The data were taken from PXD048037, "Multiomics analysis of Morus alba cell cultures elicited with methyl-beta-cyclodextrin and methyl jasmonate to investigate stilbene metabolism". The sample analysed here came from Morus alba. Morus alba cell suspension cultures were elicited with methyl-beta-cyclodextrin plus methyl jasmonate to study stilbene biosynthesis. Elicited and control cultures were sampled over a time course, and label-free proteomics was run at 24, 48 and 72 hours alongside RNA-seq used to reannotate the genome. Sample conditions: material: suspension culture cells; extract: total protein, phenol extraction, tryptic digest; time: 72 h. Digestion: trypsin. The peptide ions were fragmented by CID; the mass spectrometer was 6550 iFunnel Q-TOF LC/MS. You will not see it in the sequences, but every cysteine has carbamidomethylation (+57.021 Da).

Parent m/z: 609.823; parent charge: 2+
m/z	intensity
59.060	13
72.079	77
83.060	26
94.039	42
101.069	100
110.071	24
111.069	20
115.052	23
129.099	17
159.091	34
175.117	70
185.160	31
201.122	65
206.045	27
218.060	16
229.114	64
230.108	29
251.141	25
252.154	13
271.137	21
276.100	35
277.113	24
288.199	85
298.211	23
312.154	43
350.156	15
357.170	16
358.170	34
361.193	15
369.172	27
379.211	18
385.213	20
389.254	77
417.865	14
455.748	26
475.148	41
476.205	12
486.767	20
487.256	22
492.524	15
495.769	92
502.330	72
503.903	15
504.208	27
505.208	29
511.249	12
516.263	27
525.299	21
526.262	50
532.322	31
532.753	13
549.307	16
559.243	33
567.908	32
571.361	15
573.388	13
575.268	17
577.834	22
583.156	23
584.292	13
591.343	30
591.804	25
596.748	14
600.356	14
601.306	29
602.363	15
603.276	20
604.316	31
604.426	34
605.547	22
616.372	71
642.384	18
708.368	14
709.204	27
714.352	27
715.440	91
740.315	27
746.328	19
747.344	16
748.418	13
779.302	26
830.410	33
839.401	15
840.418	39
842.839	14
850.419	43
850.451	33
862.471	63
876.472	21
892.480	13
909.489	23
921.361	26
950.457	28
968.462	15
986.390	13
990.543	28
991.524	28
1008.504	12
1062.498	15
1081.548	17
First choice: DLQM[Oxidation]VNLTLR, fairly confident
Theoretical neutral mass: 1217.6438 Da
Intensity explained: 38%
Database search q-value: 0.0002
Order taken from the database: D1-L2
Fragment ions: 72.079 is Imm-V, 101.069 is Imm-Q, 175.117 is y1, 201.122 is a2, 229.114 is b2, 288.199 is y2, 357.170 is b3, 389.254 is y3, 486.767 is y8-H2O^2+, 487.256 is y8-NH3^2+, 495.769 is y8^2+, 502.330 is y4, 504.208 is b4, 601.306 is parent-NH3^2+, 603.276 is b5, 616.372 is y5, 715.440 is y6, 830.410 is b7, 862.471 is y7, 990.543 is y8